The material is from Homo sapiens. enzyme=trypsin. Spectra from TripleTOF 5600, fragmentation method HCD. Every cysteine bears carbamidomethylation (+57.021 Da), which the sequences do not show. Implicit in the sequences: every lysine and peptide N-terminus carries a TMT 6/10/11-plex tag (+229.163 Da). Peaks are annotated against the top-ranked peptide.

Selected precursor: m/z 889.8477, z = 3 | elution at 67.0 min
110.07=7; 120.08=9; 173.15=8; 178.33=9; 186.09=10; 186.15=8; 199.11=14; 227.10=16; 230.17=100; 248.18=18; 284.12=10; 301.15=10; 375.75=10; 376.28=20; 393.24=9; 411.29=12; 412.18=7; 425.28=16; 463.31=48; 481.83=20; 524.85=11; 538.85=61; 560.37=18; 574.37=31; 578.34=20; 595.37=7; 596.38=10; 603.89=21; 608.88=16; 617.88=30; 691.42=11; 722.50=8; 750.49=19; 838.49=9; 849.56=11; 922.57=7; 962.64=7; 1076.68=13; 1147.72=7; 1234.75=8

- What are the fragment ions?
  y1 = 376.28, y2 = 463.31, y3 = 578.34, y4 = 691.42, y5 = 838.49, b1 = 393.24, b2 = 750.49, b2^2 = 375.75, b3 = 849.56, b3^2 = 425.28, b4 = 962.64, b4^2 = 481.83, b5 = 1076.68, b5^2 = 538.85, b6 = 1147.72, b6^2 = 574.37, b7 = 1234.75, b7^2 = 617.88, b7-H2O^2 = 608.88, a2 = 722.50, int. NA = 186.09, int. PE-CO = 199.11, int. PE = 227.10, int. PEG = 284.12, int. PEGQ = 412.18, Imm-F = 120.08, tag ion = 230.17

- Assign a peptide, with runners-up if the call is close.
  YKVLNASAIPEGQFIDSK
Certainty: very high, 99%

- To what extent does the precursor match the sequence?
  A theoretical m/z of 889.8490 puts the error at -1.5 ppm.

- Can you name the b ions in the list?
  b1, b2, b3, b4, b5, b6 and b7.